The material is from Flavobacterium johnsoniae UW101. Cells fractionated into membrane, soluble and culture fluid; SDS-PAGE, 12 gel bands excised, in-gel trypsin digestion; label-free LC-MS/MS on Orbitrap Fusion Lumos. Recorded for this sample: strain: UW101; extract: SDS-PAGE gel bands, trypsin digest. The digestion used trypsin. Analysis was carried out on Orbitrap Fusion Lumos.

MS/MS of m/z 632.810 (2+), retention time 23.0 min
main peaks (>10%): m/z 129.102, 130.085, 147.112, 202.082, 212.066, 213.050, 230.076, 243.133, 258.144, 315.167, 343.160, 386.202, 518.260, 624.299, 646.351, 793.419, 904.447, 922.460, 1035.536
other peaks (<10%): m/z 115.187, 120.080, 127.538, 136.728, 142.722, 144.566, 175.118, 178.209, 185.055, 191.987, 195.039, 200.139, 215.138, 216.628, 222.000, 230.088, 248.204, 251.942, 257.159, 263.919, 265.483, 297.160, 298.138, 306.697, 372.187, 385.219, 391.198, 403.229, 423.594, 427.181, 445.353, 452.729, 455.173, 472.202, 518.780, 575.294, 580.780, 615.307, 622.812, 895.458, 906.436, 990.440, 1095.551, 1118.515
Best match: DNLEFKDQQK (prob. 0.99)
Monoisotopic mass: 1263.6095 Da; Protein match: Glutamyl-tRNA synthetase (Fjoh_1005, A5FL88); Precursor neutral mass: 1263.605 Da; Order not shown by the fragments: none
Annotation: [(120.080, "F immonium"), (129.102, "y1-18"), (130.085, "y1-17"), (147.112, "y1"), (202.082, "a2"), (212.066, "b2-18"), (213.050, "b2-17"), (215.138, "internal LE-28"), (230.076, "b2"), (243.133, "internal LE"), (257.159, "y2-18"), (258.144, "y2-17"), (315.167, "a3"), (343.160, "b3"), (372.187, "internal KDQ"), (385.219, "y3-18"), (386.202, "y3-17"), (391.198, "internal FKD"), (403.229, "y3"), (452.729, "y7-18^2"), (455.173, "b4-17"), (472.202, "b4"), (518.260, "y4"), (575.294, "y9^2"), (624.299, "precursor-17^2"), (646.351, "y5"), (793.419, "y6"), (904.447, "y7-18"), (922.460, "y7"), (990.440, "b8"), (1035.536, "y8"), (1118.515, "b9")]